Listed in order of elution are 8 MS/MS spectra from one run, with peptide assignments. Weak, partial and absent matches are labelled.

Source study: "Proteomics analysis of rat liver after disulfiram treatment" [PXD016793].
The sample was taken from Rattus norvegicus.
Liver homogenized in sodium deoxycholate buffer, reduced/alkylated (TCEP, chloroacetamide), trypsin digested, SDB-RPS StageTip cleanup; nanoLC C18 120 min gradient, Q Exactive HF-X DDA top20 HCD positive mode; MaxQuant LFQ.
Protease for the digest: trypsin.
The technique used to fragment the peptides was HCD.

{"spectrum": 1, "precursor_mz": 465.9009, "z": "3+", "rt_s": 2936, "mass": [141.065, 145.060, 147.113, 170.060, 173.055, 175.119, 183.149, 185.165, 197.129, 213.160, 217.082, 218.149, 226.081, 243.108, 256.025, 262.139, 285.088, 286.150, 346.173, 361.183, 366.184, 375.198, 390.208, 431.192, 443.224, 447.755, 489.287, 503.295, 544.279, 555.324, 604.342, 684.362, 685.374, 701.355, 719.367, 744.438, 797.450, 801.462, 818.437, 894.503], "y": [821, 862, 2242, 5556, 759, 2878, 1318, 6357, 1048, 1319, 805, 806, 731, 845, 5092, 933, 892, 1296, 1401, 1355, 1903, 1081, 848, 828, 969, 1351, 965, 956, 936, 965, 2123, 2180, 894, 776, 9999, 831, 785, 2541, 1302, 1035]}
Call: GDNQSPIELH(+57.02)TK (35%); something else (65%)
Ions assigned: 145.060 = a2; 147.113 = y1; 173.055 = b2; 447.755 = y7²⁺; 555.324 = y4; 684.362 = y5; 797.450 = y6; 894.503 = y7

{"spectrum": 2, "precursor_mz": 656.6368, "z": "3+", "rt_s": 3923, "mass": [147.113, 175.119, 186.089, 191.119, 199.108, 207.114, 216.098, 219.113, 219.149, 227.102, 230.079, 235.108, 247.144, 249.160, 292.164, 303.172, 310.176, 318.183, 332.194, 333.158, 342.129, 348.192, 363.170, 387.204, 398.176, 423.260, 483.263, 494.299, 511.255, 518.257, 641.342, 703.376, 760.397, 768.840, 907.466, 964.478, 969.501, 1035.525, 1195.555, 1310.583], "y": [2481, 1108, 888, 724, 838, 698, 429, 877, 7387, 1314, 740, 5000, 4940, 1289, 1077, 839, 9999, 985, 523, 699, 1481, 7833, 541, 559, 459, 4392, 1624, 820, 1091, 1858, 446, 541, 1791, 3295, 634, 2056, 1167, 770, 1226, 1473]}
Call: VFANPEDC(+57.02)AGFGK(+57.02)GENAK (75%); something else (25%)
Ions assigned: 147.113 = y1; 219.149 = a2; 247.144 = b2; 318.183 = b3; 332.194 = y3; 333.158 = int FAN; 342.129 = int PED; 518.257 = y5; 703.376 = y6; 760.397 = y7; 768.840 = y14²⁺; 907.466 = y8; 964.478 = y9; 1035.525 = y10; 1195.555 = y11; 1310.583 = y12

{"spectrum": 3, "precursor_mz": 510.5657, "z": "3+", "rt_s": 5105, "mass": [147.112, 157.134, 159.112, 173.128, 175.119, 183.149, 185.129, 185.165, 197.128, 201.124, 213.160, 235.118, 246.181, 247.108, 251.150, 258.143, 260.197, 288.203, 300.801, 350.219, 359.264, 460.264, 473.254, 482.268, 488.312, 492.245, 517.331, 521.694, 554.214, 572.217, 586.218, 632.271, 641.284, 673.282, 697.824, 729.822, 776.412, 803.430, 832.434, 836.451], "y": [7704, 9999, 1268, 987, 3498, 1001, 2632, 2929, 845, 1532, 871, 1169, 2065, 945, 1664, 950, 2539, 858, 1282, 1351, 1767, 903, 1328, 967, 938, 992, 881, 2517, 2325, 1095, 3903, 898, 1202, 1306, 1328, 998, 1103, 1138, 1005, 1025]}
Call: ALENNM(+15.99)SLDEIVK, carrying a calcium ion in place of two protons (+37.947 Da) at an undetermined site (90%)
From protein: Carbamoyl-phosphate synthase [ammonia], mitochondrial (Cps1, P07756) | Protein positions: 857-869
Ions assigned: 147.112 = y1; 157.134 = a2; 185.129 = b2; 246.181 = y2; 359.264 = y3; 488.312 = y4; 641.284 = y5; 673.282 = y11²⁺; 697.824 = y12-CH4SO²⁺; 729.822 = y12²⁺

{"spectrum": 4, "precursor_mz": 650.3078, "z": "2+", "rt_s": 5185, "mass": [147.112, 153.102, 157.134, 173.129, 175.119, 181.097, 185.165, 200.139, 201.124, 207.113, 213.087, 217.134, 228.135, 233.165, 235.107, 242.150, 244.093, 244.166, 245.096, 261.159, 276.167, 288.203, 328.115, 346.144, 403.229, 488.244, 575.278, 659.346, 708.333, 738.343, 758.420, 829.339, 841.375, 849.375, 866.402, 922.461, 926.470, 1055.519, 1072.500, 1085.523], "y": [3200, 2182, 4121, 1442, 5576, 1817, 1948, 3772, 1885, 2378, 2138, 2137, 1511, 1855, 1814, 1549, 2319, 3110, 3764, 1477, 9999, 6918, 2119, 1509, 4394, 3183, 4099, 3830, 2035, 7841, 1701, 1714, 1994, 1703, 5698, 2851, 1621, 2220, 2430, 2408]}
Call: PM(+15.99)TLGYW(+31.99)DIR (85%); something else (15%)
Calculated mass: 1298.5965 Da | Order not shown by the fragments: P1-M2, G5-W7
Ions assigned: 175.119 = y1; 181.097 = b2-CH4SO; 245.096 = b2; 288.203 = y2; 346.144 = b3; 403.229 = y3; 841.375 = y6; 1055.519 = y8

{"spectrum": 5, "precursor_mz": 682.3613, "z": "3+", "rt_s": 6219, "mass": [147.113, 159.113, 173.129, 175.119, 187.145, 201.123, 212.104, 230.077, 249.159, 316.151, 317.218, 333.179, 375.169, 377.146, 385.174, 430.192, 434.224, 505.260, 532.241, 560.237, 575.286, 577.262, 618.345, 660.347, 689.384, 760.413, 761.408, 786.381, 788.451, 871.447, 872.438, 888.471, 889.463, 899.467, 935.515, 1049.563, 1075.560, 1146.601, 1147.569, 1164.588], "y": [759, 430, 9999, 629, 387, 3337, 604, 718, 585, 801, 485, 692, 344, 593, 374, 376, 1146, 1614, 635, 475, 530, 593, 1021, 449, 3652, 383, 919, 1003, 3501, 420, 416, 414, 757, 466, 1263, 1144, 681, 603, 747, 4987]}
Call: TVLM(+15.99)NPNIASVQTN(+0.98)EVGLK (95%)
Calculated mass: 2044.0511 Da | From protein: Carbamoyl-phosphate synthase [ammonia], mitochondrial (Cps1, P07756) | Protein positions: 459-477 | Order not shown by the fragments: T1-V2, L3-N5, P6-N7, S10-V11, T13-V16, G17-L18
Ions assigned: 147.113 = y1; 159.113 = y3²⁺; 173.129 = a2; 201.123 = b2; 212.104 = int NP; 317.218 = y3; 375.169 = int LM(+15.99)N; 575.286 = b5; 761.408 = y7; 786.381 = b7; 871.447 = y8-H2O; 872.438 = y8-NH3; 889.463 = y8; 899.467 = b8; 1075.560 = y10; 1146.601 = y11

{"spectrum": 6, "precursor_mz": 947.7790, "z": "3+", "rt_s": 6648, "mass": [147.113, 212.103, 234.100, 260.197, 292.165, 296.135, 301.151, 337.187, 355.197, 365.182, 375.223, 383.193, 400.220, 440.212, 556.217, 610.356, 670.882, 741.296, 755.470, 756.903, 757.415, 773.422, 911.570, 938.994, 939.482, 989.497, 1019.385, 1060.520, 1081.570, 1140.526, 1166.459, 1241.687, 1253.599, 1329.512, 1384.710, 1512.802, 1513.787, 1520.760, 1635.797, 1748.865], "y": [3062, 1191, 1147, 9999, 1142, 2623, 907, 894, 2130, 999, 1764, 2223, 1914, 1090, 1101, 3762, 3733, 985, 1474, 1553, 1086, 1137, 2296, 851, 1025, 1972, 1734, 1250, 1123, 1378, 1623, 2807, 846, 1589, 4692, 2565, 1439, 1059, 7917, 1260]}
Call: GTHMENAYDFYKPNLASEYPLVD(-18.01)GK (85%); something else (15%)
Calculated mass: 2840.3116 Da | From protein: Hydroxymethylglutaryl-CoA synthase, mitochondrial (Hmgcs2, P22791) | Protein positions: 232-256 | Order not shown by the fragments: G1-H3, M4-E5, N6-A7, Y8-D9, P13-L15, S17-E18, P20-L21, D23-G24
Ions assigned: 147.113 = y1; 212.103 = int PN; 292.165 = int YK; 296.135 = b3; 301.151 = y3; 383.193 = y4-NH3; 400.220 = y4; 556.217 = b5; 610.356 = y6; 741.296 = b7; 756.903 = y14²⁺; 773.422 = y7; 989.497 = y9; 1019.385 = b9; 1060.520 = y10; 1166.459 = b10; 1329.512 = b11; 1384.710 = y13; 1512.802 = y14

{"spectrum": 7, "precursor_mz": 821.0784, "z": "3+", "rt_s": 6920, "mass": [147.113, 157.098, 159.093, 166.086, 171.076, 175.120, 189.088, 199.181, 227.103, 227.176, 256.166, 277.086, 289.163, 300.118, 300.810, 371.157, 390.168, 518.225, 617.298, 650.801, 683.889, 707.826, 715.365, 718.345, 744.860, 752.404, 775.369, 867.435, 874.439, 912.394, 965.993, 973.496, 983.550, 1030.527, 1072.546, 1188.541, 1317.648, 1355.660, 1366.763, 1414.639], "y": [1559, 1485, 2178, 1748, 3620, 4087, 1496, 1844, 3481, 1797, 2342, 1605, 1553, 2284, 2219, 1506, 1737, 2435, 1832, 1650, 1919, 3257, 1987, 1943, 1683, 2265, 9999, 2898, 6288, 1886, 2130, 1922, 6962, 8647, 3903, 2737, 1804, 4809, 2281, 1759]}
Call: STEPC(+57.02)AHLLISSIGVVGTAEQNR with a sodium ion in place of a proton (+21.982 Da); the site is not settled (40%); something else (60%)
Ions assigned: 171.076 = b2-H2O; 175.120 = y1; 189.088 = b2; 256.166 = int GVV; 289.163 = y2; 617.298 = y5; 650.801 = b12-H2O²⁺; 718.345 = y6; 744.860 = b14²⁺; 775.369 = y7; 874.439 = y8; 973.496 = y9; 1030.527 = y10

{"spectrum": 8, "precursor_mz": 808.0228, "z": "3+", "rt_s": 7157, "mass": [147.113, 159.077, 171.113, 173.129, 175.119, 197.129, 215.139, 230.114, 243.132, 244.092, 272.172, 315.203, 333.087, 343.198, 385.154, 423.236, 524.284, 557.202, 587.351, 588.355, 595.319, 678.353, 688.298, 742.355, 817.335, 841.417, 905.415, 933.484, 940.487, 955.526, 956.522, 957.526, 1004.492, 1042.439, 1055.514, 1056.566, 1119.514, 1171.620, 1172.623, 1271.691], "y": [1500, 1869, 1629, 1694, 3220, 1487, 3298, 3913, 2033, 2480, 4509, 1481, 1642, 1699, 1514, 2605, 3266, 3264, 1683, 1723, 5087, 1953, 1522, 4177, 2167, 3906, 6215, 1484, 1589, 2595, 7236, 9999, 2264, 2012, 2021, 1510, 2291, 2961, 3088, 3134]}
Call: ELC(+57.02)DGLELENEDVYM(+15.99)ATTFR with an M+1 precursor (75%); ELC(+57.02)DGLELEN(+0.98)EDVYM(+15.99)ATTFR (20%)
A deamidated peptide is hard to tell from a heavier isotope of the unmodified one.
From protein: Cytosolic 10-formyltetrahydrofolate dehydrogenase (Aldh1l1, P28037) | Protein positions: 366-385
Ions assigned for the first candidate: 175.119 = y1; 215.139 = a2; 243.132 = b2; 333.087 = int C(+57.02)DG; 385.154 = b3-H2O; 423.236 = y3; 524.284 = y4; 557.202 = b5-H2O; 595.319 = y5; 678.353 = y6-CH4SO; 688.298 = b6; 742.355 = y6; 817.335 = b7; 841.417 = y7-CH4SO; 905.415 = y7; 940.487 = y8-CH4SO; 1004.492 = y8; 1055.514 = y9-CH4SO; 1119.514 = y9